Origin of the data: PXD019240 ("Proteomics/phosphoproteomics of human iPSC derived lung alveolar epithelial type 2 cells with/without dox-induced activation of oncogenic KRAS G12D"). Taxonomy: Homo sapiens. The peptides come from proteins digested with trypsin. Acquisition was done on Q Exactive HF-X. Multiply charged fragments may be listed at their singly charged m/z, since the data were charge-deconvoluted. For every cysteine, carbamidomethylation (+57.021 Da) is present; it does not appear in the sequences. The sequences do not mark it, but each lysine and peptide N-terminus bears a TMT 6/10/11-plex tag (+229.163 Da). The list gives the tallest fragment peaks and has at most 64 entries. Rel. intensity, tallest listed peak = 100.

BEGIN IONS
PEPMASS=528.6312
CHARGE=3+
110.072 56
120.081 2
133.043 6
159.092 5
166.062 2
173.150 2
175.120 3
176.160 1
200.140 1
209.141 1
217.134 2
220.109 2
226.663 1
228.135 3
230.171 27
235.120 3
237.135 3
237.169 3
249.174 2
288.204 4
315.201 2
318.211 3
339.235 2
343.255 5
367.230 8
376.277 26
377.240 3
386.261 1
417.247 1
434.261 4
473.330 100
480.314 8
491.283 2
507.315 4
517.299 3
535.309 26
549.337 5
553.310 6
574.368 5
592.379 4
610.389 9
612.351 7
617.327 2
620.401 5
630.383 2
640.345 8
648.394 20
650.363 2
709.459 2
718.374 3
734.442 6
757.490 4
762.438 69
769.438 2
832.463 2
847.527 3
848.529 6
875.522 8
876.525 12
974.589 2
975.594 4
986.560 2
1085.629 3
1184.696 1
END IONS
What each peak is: 175.120 y1, 288.204 y2, 417.247 y3, 617.327 y5, 718.374 y6, 343.255 b1, 480.314 b2, 640.345 b3, 612.351 a3, 110.072 imm(H), 133.043 imm(C(cam)), 230.171 tag ion
Leading candidate: LHCLLTAEELR
Assignment confidence: very high
Elemental formula: C66[13C]4H119N18[15N]O20S; Error: +0.9 ppm; Explained intensity: 25%; Bonds covered: 8 of 10; Taxon: Homo sapiens; Neutral mass: 1582.872 Da